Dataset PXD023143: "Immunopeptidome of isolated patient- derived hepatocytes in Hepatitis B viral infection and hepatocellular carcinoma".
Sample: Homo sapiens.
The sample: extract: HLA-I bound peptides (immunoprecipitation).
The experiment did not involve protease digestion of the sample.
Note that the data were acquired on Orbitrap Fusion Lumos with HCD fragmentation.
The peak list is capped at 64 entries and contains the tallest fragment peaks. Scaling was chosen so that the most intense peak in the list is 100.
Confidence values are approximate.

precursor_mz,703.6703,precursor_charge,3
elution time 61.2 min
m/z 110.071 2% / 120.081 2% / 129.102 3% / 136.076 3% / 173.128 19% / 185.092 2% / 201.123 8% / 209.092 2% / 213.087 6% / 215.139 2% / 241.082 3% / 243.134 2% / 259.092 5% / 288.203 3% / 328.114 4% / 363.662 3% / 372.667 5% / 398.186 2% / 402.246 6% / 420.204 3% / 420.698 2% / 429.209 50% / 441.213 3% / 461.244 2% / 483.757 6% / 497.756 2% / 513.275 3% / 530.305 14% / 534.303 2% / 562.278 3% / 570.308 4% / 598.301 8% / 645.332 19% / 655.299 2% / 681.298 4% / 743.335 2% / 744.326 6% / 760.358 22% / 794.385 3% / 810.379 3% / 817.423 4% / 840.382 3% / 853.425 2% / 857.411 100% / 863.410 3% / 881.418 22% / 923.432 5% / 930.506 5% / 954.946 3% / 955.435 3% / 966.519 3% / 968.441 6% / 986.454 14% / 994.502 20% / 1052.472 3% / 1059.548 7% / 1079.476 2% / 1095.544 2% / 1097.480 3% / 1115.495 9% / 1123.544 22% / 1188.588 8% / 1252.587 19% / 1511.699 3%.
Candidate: SLLM(ox)HPDALEEPDDQNRI - firm
PTMs: oxidation on M4
Calculated mass: 2107.9844 Da
Precursor mass error: +2.2 ppm
Matched intensity: 89%
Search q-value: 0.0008
From protein: Low affinity immunoglobulin gamma Fc region receptor II-b (FCGR2B, P31994)
Residues: 293-310
Taxon: Homo sapiens
Measured neutral mass: 2107.989 Da
Residues whose order the peaks leave open: S1-L2, L3-M4, P6-D7, R17-I18
Labelled peaks: y7 at 857.411, y7(2+) at 429.209, b8 at 881.418, y6 at 760.358, b10 at 1123.544, b9 at 994.502, b11 at 1252.587, a2 at 173.128, y5 at 645.332, y8 at 986.454, y4 at 530.305, y9 at 1115.495, b5 at 598.301, b2 at 201.123, b11-64 at 1188.588, b10-64 at 1059.548, y8-18 at 968.441, y3 at 402.246, internal-PD at 213.087, internal-EE at 259.092, b9-64 at 930.506, internal-PDD at 328.114, a5 at 570.308, b8-64 at 817.423, y7-17 at 840.382, y13 at 1511.699, y9-18 at 1097.480, b8(2+) at 441.213, y16(2+) at 954.946, y4-17 at 513.275, internal-EE-18 at 241.082, b7 at 810.379, y7-18(2+) at 420.204, b10(2+) at 562.278, y2 at 288.203, b8-18 at 863.410, a8 at 853.425, internal-PD-28 at 185.092, imm. H at 110.071, b5-64 at 534.303, y7-17(2+) at 420.698, a10 at 1095.544, y6-17 at 743.335, internal-LE-28 at 215.139, internal-LM(ox)H at 398.186, b9(2+) at 497.756, b4 at 461.244, internal-LE at 243.134